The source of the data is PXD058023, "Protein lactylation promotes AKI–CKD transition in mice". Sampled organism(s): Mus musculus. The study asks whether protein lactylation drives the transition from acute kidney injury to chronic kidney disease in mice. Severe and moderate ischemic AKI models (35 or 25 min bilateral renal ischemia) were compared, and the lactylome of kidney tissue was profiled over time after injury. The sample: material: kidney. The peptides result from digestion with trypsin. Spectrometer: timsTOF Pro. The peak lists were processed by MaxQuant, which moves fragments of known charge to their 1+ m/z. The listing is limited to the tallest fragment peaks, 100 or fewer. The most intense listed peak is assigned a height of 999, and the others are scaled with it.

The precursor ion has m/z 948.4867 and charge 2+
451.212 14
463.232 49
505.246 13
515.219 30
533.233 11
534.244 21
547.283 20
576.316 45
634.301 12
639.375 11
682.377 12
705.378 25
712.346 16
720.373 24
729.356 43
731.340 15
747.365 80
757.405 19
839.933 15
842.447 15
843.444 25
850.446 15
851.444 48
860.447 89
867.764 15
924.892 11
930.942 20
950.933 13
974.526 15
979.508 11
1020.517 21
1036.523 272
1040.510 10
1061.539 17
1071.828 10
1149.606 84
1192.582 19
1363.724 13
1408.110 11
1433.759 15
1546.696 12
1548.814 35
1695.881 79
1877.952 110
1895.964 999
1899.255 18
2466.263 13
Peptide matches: {"EAFGQK[+86.0368]IGQFQLMQGK": 0.90}
Precursor mass error: -1.2 ppm
Share of listed intensity explained: 79%
Bond coverage: 10 of 15
From protein: Isovaleryl-CoA dehydrogenase, mitochondrial (Ivd, Q9JHI5)
Location: 311-326
Observed mass: 1894.959 Da
Fragment ions: precursor (1895.964) | y9 (1036.523) | b7 (860.447) | y10 (1149.606) | b6 (747.365) | y14 (1695.881) | y4 (463.232) | y7 (851.444) | y5 (576.316) | b6-H2O (729.356) | y13 (1548.814) | b5-H2O (515.219) | int FGQK[+86.0368] (547.283) | b10 (1192.582) | y14-NH3++ (839.933) | b7-H2O (842.447) | y11 (1363.724) | y11++ (682.377) | b5 (533.233) | y8 (979.508)